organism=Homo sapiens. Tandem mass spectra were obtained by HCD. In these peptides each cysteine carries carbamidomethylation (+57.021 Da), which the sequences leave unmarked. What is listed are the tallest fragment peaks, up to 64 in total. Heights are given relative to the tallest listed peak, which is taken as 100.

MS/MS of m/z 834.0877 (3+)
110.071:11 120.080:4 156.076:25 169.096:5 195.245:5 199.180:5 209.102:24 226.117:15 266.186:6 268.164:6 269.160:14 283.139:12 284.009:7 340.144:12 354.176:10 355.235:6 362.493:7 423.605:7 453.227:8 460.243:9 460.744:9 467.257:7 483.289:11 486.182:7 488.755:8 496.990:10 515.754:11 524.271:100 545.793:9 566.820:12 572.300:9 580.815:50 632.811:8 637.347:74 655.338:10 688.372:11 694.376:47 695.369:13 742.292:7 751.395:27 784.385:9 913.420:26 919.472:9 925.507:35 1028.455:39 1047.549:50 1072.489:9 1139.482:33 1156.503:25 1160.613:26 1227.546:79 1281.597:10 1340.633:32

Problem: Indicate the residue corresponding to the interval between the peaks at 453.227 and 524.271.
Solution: The observed gap, 71.044, agrees with the residue mass of alanine (A), 71.037.

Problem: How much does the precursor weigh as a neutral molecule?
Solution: 2499.241 Da. Working: subtract the proton mass 1.00728 from the m/z, then multiply by 3.

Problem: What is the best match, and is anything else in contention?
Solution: AHMLALGPQQLLAQDEEGDTLLH (99%)

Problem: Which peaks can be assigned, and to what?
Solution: Imm-H at 110.071, y1 at 156.076, b2 at 209.102, internal-PQ at 226.117, internal-LGP at 268.164, y2 at 269.160, internal-GPQ at 283.139, b3 at 340.144, internal-PQQ at 354.176, internal-QLL at 355.235, b4 at 453.227, b9^2 at 460.243, b9^2 13C at 460.744, y4 at 483.289, b10-17^2 at 515.754, b5 at 524.271, b11-17^2 at 572.300, b11^2 at 580.815, b6 at 637.347, y6 at 655.338, b7 at 694.376, y7 at 784.385, y8 at 913.420, b9 at 919.472, y9 at 1028.455, b10 at 1047.549, y10-17 at 1139.482, y10 at 1156.503, b11 at 1160.613, y11 at 1227.546, y12 at 1340.633

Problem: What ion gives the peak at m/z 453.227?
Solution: Identity of m/z 453.227: b4 - the first 4 residues (AHML), charge 1+.

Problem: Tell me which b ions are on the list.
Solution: b2, b3, b4, b5, b6, b7, b9, b10 and b11.